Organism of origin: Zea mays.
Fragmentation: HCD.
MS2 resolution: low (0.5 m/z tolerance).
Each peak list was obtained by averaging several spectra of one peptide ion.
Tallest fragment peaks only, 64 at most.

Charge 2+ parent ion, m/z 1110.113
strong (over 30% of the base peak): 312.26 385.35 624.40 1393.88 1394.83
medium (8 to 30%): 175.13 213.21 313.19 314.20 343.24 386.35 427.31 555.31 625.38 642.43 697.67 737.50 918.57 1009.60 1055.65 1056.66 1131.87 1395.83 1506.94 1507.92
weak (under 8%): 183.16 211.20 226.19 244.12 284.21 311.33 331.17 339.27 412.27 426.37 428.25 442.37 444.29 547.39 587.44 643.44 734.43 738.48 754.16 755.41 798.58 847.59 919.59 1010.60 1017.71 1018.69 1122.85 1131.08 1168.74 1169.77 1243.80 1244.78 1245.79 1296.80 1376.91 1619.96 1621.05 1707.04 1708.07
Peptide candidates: {"AVVDQSLLPQIHALFSDPLR": "99%"}
Modifications: none
Elemental formula: C101H163N27O29
Intensity explained: 56%
Backbone bonds with an ion: 13 of 19
Residues the ladder does not order: A1-Q5, S16-D17, P18-L19
Fragment matches: {"y1": 175.13, "y3": 385.35, "y3 13C": 386.35, "y5": 587.44, "b12-H2O++": 642.43, "y12++": 697.67, "y6": 734.43, "y13++": 754.16, "a8": 798.58, "y7": 847.59, "y8": 918.57, "y8 13C": 919.59, "y9": 1055.65, "y9 13C": 1056.66, "y10": 1168.74, "y10 13C": 1169.77, "y11": 1296.80, "y12-NH3": 1376.91, "y12": 1393.88, "y12 13C": 1394.83, "y13": 1506.94, "y13 13C": 1507.92, "y14": 1619.96, "y14 13C": 1621.05, "y15": 1707.04, "y15 13C": 1708.07}